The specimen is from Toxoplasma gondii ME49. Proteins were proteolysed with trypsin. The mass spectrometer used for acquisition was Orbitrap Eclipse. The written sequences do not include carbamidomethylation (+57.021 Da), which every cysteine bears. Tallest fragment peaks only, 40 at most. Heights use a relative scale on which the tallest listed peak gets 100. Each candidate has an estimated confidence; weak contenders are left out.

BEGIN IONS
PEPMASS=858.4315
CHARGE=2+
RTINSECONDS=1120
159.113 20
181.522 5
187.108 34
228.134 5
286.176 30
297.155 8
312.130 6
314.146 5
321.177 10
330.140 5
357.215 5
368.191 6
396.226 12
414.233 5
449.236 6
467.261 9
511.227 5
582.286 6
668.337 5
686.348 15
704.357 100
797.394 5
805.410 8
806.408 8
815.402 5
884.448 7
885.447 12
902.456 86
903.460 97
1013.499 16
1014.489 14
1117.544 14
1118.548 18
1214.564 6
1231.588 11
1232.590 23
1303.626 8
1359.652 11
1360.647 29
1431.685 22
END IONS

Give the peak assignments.
ion	m/z
y3 +SSK	321.177
y4 +Q	449.236
y7 +PGT	704.357
y8 +T	805.410
y9 +P	902.456
y11 +SQ	1117.544
y12 +N	1231.588
y14 +GA	1359.652
b2 +SV	187.108
b3 +V	286.176
b4 +A	357.215
b5 +G	414.233
b8 +ANS	686.348
y9-H2O	884.448
y10-NH3	1013.499
y12-NH3	1214.564
y17-NH3++	806.408
b5-H2O	396.226
b6-H2O	467.261
b7-NH3	582.286
b8-H2O	668.337
a2	159.113
int(VAG)	228.134
int(NSQ-H2O)	312.130
int(AGAN)	314.146
int(NSQ)	330.140
y9 isotope	903.460
y11 isotope	1118.548

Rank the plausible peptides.
SVVAGANSQPTPGTQSSK
Match confidence: 99%

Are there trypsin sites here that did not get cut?
No, none.

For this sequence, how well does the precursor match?
Referenced to the computed m/z of 858.4316, the error is -0.1 ppm.

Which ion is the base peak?
Peak at m/z 704.357, assigned y7: the last 7 residues (PGTQSSK), charge 1+.